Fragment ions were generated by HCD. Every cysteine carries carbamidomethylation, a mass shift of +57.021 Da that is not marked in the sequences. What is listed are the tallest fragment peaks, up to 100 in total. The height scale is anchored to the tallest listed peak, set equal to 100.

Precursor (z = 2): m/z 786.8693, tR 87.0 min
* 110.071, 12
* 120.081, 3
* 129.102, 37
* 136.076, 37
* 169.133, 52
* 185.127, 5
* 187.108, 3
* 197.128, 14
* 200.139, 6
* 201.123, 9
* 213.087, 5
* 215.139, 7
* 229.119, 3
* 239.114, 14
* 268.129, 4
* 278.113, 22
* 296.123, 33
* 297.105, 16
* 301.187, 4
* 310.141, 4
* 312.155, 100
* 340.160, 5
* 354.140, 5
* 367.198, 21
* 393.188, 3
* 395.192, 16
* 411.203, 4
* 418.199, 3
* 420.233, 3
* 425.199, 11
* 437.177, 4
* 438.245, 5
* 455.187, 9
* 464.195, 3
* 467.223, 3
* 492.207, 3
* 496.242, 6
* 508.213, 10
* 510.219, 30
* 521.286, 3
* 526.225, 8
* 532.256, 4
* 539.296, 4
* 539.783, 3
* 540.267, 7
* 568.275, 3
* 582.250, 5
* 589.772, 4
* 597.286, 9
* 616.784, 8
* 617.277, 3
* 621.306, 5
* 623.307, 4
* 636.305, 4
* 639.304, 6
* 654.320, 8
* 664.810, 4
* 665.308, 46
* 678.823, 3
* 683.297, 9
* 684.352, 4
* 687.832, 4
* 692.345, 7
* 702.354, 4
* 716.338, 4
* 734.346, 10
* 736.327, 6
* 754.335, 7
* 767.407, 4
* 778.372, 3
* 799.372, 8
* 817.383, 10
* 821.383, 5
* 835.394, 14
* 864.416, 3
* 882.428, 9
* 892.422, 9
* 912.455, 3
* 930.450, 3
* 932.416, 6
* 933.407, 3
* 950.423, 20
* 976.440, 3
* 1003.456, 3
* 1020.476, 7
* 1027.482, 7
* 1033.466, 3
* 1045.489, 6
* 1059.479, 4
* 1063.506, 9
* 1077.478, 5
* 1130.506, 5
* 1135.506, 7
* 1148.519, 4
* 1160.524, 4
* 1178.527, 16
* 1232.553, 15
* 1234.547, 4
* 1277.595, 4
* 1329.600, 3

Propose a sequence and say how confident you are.
1. [Gln->pyro-Glu]-QSPVDIDTHTAKYD: confident

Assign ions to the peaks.
- imm(H), 110.071
- imm(Y), 136.076
- a3, 268.129
- b3-H2O, 278.113
- b3, 296.123
- y2, 297.105
- TAK internal, 301.187
- PVD internal, 312.155
- THT internal, 340.160
- DTH internal, 354.140
- a4, 367.198
- b4, 395.192
- y7^2+, 418.199
- y3, 425.199
- HTAK internal, 438.245
- DTHT internal, 455.187
- IDTH internal, 467.223
- b5-H2O, 492.207
- y4, 496.242
- b5, 510.219
- y9^2+, 532.256
- PVDID internal, 540.267
- y10^2+, 589.772
- y5, 597.286
- b6, 623.307
- y11^2+, 639.304
- y12-H2O^2+, 678.823
- y12^2+, 687.832
- y6-H2O, 716.338
- y6, 734.346
- y7-H2O, 817.383
- y7, 835.394
- y8-H2O, 932.416
- y8-NH3, 933.407
- y8, 950.423
- b9, 976.440
- y9-H2O, 1045.489
- b10-H2O, 1059.479
- y9, 1063.506
- b10, 1077.478
- b11-H2O, 1130.506
- b11, 1148.519
- y10-H2O, 1160.524
- y10, 1178.527
- y11, 1277.595

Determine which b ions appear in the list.
b3, b4, b5, b6, b9, b10 and b11.

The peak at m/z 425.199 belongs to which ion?
The annotation at m/z 425.199 is y3, which stands for the last 3 residues (KYD), charge 1+.

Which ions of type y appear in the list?
y2, y3, y4, y5, y6, y7, y8, y9, y10, y11 and y12.

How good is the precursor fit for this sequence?
We calculate m/z 786.8625, so the error is +8.7 ppm.